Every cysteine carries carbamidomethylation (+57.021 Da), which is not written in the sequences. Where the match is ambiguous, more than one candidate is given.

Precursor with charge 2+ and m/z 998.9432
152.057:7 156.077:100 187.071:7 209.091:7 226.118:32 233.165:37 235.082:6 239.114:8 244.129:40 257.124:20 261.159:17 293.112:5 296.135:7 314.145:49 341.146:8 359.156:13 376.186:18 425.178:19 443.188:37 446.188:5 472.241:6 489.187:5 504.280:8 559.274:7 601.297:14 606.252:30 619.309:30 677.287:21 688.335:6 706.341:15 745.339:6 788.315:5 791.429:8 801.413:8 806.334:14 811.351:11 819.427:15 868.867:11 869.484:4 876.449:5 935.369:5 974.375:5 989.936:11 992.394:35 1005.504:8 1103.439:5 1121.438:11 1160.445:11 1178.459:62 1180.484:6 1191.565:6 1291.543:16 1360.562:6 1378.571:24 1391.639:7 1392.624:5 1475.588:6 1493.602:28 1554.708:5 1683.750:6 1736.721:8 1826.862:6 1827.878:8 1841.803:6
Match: FLDKDSLGEGEEAYEGTH, probability 99%
Precursor error: +1.0 ppm
Share of listed intensity explained: 88%
Protein: TRAP transporter small permease protein (SPO2572, Q5LQC0)
Observed mass: 1995.872 Da
Fragment matches: y1 at 156.077; y11 at 1178.459; y3 at 314.145; DK internal at 244.129; y4 at 443.188; a2 at 233.165; y9 at 992.394; y5 at 606.252; b5 at 619.309; y14 at 1493.602; y13 at 1378.571; y6 at 677.287; y2 at 257.124; y4-H2O at 425.178; b3 at 376.186; b2 at 261.159; y12 at 1291.543; b6 at 706.341; b7 at 819.427; b5-H2O at 601.297; y7 at 806.334; DKD internal at 359.156; y15++ at 811.351; y11-H2O at 1160.445; y10 at 1121.438; y16++ at 868.867; prec-H2O++ at 989.936; y2-H2O at 239.114; y16 at 1736.721; b7-H2O at 801.413; a7 at 791.429; b4 at 504.280; b13 at 1391.639; y3-H2O at 296.135; GE internal at 187.071; b6-H2O at 688.335; LDKD internal at 472.241; b17 at 1841.803; b15 at 1683.750; b11 at 1191.565; y13-H2O at 1360.562; y14-H2O at 1475.588; b14 at 1554.708; y9-H2O at 974.375; y8 at 935.369; y10-H2O at 1103.439; b8 at 876.449; YE internal at 293.112; y7-H2O at 788.315; DKDS internal at 446.188

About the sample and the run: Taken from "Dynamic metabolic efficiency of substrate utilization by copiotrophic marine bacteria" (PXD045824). The study covers Alteromonas macleodii and Ruegeria pomeroyi DSS-3. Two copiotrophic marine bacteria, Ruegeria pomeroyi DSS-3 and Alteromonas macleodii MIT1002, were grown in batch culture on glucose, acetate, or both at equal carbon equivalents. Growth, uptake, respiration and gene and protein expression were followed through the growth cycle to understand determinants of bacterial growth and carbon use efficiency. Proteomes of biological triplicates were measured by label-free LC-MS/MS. Sample details: strain: DSS-3; material: cells; medium: glucose + acetate. Protein cleavage by trypsin. Data acquired on Orbitrap Fusion.